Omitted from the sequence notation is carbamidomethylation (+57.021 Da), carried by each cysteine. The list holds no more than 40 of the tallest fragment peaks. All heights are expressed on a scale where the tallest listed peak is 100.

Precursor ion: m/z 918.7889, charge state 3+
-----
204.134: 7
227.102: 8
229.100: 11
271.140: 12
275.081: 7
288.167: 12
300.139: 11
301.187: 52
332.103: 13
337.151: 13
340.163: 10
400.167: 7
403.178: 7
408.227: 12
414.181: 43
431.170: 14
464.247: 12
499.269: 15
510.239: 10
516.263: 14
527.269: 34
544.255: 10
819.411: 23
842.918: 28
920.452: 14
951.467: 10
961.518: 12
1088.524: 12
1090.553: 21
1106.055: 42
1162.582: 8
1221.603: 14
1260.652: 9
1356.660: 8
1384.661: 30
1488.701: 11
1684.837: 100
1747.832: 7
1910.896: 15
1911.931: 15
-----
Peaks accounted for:
* 204.134 = y2 +GK
* 301.187 = y3 +P
* 464.247 = y4 +Y
* 951.467 = y8
* 1088.524 = y9 +H
* 1488.701 = y13
* 1684.837 = y15 +PV
* 842.918 = y15++
* 1911.931 = y17 +NI
* 1106.055 = y20++ +PMA
* 1162.582 = y21++ +L
* 271.140 = b3 +VGN
* 431.170 = b4 +C
* 544.255 = b5 +L
* 819.411 = y7-H2O
* 403.178 = a4
* 516.263 = a5
* 229.100 = int. PM
* 275.081 = int. NC
* 300.139 = int. PMA
* 332.103 = int. GNC
* 414.181 = int. PMAN
Likeliest peptide: VGNCLPMANIPVGTEIHNIEMYPGK
Confidence: high
Lower-ranked matches: none found
PTMs: only the fixed ones
Monoisotopic mass: 2753.3339 Da
Share of listed intensity explained: 65%
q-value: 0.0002
Measured neutral mass: 2753.345 Da
Residues whose order the peaks leave open: V1-N3, P6-A8, N9-I10, P11-V12, G13-I16, N18-M21, G24-K25

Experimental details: Species listed for the study: Anaerostipes caccae and Pseudoramibacter alactolyticus. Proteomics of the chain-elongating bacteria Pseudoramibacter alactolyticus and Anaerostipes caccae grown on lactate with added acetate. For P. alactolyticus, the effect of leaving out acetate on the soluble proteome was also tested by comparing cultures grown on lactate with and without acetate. Conditions of this sample: material: cells; time: mid-exponential phase. Proteins were subjected to digestion with trypsin. Instrument and fragmentation method: Q Exactive, HCD.